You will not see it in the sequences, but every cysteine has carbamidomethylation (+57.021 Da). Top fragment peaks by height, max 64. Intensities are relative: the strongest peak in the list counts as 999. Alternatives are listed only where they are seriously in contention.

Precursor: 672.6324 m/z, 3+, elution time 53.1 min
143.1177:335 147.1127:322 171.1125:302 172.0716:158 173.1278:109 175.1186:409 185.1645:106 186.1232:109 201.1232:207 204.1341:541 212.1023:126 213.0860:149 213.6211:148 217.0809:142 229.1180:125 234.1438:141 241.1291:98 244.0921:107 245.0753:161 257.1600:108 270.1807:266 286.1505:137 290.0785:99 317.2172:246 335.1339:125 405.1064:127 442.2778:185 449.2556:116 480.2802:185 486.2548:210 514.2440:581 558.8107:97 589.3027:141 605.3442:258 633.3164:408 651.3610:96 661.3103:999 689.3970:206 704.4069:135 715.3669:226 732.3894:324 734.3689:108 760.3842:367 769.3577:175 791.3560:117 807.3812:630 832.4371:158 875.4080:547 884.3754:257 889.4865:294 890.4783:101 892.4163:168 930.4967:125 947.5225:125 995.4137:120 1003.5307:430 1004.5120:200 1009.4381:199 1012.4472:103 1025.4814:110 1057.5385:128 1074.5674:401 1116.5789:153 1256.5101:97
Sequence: REPMFVDEQDCEYLGK, near certain
PTMs: only the fixed ones | Intensity explained: 40% | Backbone bonds with an ion: 12 of 15 | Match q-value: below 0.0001 | Organism: Dreissena polymorpha | Measured neutral mass: 2014.875 Da
Annotation:
| m/z | ion |
|---|---|
| 147.11 | y(1) |
| 204.13 | y(2) |
| 317.22 | y(3) |
| 480.28 | y(4) |
| 769.36 | y(6) |
| 884.38 | y(7) |
| 1012.45 | y(8) |
| 1256.51 | y(10) |
| 286.15 | b(2) |
| 514.24 | b(4) |
| 661.31 | b(5) |
| 760.38 | b(6) |
| 875.41 | b(7) |
| 186.12 | y(2)-18 |
| 995.41 | y(8)-17 |
| 633.32 | a(5) |
| 732.39 | a(6) |
| 405.11 | int DCE |

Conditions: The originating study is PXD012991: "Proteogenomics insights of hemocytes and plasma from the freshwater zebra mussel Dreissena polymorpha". Organism(s): Dreissena polymorpha. Cleavage enzyme: trypsin. The spectra were recorded on Q Exactive.